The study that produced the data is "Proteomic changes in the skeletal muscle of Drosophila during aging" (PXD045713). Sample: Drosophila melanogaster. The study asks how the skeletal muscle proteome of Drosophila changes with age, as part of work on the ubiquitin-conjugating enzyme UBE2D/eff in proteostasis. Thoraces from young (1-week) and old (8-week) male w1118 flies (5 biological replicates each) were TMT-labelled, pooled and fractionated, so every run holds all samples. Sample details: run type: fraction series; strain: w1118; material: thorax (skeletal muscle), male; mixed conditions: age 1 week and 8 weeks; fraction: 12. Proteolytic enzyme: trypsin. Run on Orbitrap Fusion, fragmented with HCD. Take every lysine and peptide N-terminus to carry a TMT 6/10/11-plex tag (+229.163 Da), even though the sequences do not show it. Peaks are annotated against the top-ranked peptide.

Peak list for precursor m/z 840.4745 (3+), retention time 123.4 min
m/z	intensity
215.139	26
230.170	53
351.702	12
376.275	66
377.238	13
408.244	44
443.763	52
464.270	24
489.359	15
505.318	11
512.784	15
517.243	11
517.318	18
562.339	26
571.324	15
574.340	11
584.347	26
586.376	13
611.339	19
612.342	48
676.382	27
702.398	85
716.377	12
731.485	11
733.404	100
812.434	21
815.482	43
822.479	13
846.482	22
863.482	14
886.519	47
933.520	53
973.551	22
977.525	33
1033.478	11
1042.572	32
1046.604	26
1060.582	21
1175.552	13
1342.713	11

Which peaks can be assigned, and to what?
intact tag at 230.170, y1 at 376.275, y2 at 505.318, b3 at 517.318, y3 at 562.339, b4 at 574.340, y4 at 676.382, b5 at 702.398, y5-NH3 at 716.377, y5 at 733.404, b6 at 815.482, y6 at 846.482, b7 at 886.519, y7 at 933.520, b8 at 973.551, b9-H2O at 1042.572, y8 at 1046.604, b9 at 1060.582, b13-H2O at 1342.713

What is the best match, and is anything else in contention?
1. SSIGQLASSVGGSLLSIGNGEK (confidence 99%)

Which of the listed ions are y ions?
y1, y2, y3, y4, y5, y6, y7 and y8.

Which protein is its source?
Rab11 interacting protein, isoform A (Rip11, Q9VWS3), residues 149 to 170.